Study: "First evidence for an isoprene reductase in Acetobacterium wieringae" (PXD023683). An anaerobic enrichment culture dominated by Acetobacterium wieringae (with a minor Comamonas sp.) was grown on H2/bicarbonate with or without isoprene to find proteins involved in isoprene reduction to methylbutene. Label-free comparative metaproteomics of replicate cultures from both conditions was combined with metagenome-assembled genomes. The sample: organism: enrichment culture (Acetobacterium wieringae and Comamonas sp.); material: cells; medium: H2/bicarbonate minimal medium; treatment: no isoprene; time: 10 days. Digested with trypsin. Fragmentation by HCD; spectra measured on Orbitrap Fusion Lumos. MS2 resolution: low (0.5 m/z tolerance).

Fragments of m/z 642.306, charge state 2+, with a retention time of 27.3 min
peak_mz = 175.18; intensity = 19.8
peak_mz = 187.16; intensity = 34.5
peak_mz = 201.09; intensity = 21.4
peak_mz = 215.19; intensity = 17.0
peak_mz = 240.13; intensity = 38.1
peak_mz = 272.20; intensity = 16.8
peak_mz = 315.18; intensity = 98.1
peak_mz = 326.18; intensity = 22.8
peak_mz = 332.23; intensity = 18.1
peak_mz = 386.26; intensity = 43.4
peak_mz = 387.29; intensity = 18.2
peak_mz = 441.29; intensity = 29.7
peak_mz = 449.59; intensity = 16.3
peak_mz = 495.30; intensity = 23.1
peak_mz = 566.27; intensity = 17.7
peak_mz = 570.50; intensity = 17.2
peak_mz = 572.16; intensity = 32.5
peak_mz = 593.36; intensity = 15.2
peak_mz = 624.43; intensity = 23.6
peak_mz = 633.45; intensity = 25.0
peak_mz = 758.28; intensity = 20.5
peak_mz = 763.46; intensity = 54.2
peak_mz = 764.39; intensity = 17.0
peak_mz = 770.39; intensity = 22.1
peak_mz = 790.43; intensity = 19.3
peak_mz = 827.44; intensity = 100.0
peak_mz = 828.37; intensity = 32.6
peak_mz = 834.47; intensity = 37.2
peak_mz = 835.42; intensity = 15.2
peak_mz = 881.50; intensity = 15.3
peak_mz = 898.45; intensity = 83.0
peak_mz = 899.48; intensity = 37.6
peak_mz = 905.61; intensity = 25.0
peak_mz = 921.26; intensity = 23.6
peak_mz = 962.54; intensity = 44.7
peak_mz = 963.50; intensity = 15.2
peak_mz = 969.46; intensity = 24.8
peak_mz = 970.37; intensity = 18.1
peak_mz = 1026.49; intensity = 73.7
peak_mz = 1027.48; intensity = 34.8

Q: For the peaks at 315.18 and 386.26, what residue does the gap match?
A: The gap comes to 71.08. The residue that fits is alanine (A), residue mass 71.04.

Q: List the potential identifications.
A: [+43.0058]-TIGAAGGM[+15.9949]AYGQK [highly likely, 90%]

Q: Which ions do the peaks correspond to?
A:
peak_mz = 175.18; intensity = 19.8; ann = unassigned
peak_mz = 187.16; intensity = 34.5; ann = unassigned
peak_mz = 201.09; intensity = 21.4; ann = unassigned
peak_mz = 215.19; intensity = 17.0; ann = unassigned
peak_mz = 240.13; intensity = 38.1; ann = b2-H2O
peak_mz = 272.20; intensity = 16.8; ann = unassigned
peak_mz = 315.18; intensity = 98.1; ann = b3
peak_mz = 326.18; intensity = 22.8; ann = unassigned
peak_mz = 332.23; intensity = 18.1; ann = y3
peak_mz = 386.26; intensity = 43.4; ann = b4
peak_mz = 387.29; intensity = 18.2; ann = unassigned
peak_mz = 441.29; intensity = 29.7; ann = unassigned
peak_mz = 449.59; intensity = 16.3; ann = unassigned
peak_mz = 495.30; intensity = 23.1; ann = y4
peak_mz = 566.27; intensity = 17.7; ann = y5
peak_mz = 570.50; intensity = 17.2; ann = y12^2
peak_mz = 572.16; intensity = 32.5; ann = unassigned
peak_mz = 593.36; intensity = 15.2; ann = unassigned
peak_mz = 624.43; intensity = 23.6; ann = unassigned
peak_mz = 633.45; intensity = 25.0; ann = prec-H2O^2
peak_mz = 758.28; intensity = 20.5; ann = unassigned
peak_mz = 763.46; intensity = 54.2; ann = unassigned
peak_mz = 764.39; intensity = 17.0; ann = unassigned
peak_mz = 770.39; intensity = 22.1; ann = y7
peak_mz = 790.43; intensity = 19.3; ann = unassigned
peak_mz = 827.44; intensity = 100.0; ann = y8
peak_mz = 828.37; intensity = 32.6; ann = y8 13C
peak_mz = 834.47; intensity = 37.2; ann = unassigned
peak_mz = 835.42; intensity = 15.2; ann = unassigned
peak_mz = 881.50; intensity = 15.3; ann = y9-NH3
peak_mz = 898.45; intensity = 83.0; ann = y9
peak_mz = 899.48; intensity = 37.6; ann = y9 13C
peak_mz = 905.61; intensity = 25.0; ann = unassigned
peak_mz = 921.26; intensity = 23.6; ann = unassigned
peak_mz = 962.54; intensity = 44.7; ann = unassigned
peak_mz = 963.50; intensity = 15.2; ann = unassigned
peak_mz = 969.46; intensity = 24.8; ann = y10
peak_mz = 970.37; intensity = 18.1; ann = y10 13C
peak_mz = 1026.49; intensity = 73.7; ann = y11
peak_mz = 1027.48; intensity = 34.8; ann = y11 13C

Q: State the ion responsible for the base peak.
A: m/z 827.44 represents y8, namely the last 8 residues (GGMAYGQK), charge 1+.

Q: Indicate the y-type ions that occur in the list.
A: y3, y4, y5, y7, y8, y9, y10, y11 and y12.

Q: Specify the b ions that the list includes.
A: b3 and b4.

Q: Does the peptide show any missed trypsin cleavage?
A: It has none.